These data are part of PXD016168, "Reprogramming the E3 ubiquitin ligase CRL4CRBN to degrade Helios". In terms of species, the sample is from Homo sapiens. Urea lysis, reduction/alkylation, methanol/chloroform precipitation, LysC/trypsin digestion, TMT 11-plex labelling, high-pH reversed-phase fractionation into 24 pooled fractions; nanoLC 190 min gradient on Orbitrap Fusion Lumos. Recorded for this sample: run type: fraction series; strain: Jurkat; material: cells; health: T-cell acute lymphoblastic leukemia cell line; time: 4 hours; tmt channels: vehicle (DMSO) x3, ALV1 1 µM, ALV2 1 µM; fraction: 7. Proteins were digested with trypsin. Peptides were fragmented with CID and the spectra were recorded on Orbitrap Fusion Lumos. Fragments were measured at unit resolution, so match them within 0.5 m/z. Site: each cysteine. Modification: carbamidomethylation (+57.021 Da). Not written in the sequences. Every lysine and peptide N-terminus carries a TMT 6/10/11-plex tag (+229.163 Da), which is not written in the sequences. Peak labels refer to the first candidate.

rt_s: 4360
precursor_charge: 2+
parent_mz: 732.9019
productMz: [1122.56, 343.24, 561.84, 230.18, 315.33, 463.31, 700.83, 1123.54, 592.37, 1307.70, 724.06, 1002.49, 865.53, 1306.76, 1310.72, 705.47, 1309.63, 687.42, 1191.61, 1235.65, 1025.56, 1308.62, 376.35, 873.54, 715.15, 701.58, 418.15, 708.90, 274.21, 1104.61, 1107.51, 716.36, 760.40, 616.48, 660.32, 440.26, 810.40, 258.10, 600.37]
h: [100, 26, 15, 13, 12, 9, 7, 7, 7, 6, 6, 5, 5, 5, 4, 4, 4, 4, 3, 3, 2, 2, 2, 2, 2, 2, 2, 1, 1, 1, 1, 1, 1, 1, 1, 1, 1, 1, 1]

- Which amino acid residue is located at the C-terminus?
  Lysine, K.

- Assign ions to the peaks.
  - a1, 315.33
- b1, 343.24
- y2, 463.31
- y7^2, 561.84
- y3, 592.37
- b3, 600.37
- y4-18, 687.42
- y4, 705.47
- precursor-18^2, 724.06
- b4, 760.40
- y5, 865.53
- b6, 1002.49
- y6, 1025.56
- y7-18, 1104.61
- y7, 1122.56
- y7+i, 1123.54

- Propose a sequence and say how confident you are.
  IPCCIESK (99%)

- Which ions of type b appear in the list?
  b1, b3, b4 and b6.

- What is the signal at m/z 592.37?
  The peak at m/z 592.37 comes from y3, that is, the last 3 residues (ESK), charge 1+.

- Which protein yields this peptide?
  Centrosomal protein of 152 kDa (CEP152, O94986), residues 1388 to 1395.

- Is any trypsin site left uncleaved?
  No missed sites.